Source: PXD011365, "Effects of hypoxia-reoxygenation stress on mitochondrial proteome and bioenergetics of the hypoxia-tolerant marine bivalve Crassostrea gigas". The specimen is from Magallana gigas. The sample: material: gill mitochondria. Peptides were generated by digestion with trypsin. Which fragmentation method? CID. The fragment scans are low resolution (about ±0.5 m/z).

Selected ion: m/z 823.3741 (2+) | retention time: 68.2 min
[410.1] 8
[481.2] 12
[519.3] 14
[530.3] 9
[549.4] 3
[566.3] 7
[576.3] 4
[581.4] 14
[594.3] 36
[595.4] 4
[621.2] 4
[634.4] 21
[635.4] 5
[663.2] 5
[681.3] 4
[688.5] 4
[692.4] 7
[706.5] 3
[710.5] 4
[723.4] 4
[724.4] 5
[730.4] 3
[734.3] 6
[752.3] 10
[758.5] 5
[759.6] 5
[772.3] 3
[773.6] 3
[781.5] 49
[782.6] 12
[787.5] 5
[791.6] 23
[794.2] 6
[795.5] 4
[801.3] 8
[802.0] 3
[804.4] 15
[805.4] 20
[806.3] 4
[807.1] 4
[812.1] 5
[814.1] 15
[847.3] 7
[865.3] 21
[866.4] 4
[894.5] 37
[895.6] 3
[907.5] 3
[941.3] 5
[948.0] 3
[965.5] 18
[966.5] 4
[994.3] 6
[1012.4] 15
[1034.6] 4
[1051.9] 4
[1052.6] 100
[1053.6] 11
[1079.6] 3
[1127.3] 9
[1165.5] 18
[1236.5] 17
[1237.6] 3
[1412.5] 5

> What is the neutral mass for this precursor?
The calculation (m/z − 1.00728) × 2 returns 1644.734 Da.

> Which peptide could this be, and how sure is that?
M[+15.9949]DM[+15.9949]AISALFDGDLSK
Confidence: near certain

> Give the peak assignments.
b3 at 410.1 | b4 at 481.2 | y5 at 519.3 | a5 at 566.3 | b5-H2O at 576.3 | b5 at 594.3 | b5 13C at 595.4 | y6 at 634.4 | y6 13C at 635.4 | b6-H2O at 663.2 | b6 at 681.3 | y13(2+) at 692.4 | a7 at 724.4 | b7-H2O at 734.3 | b7 at 752.3 | y7 at 781.5 | y7 13C at 782.6 | b8-H2O at 847.3 | b8 at 865.3 | b8 13C at 866.4 | y8 at 894.5 | y8 13C at 895.6 | y9 at 965.5 | y9 13C at 966.5 | b9 at 1012.4 | y10-H2O at 1034.6 | y10 at 1052.6 | y10 13C at 1053.6 | y11 at 1165.5 | y12 at 1236.5 | y12 13C at 1237.6 | b13 at 1412.5

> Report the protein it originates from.
Uncharacterized protein (A0A8W8M9W7), residues 62 to 76 (not unique: other genes encoding it, 1).

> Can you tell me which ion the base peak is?
Identity of m/z 1052.6: y10 - the last 10 residues (SALFDGDLSK), charge 1+.

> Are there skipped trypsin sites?
Missed cleavages: none.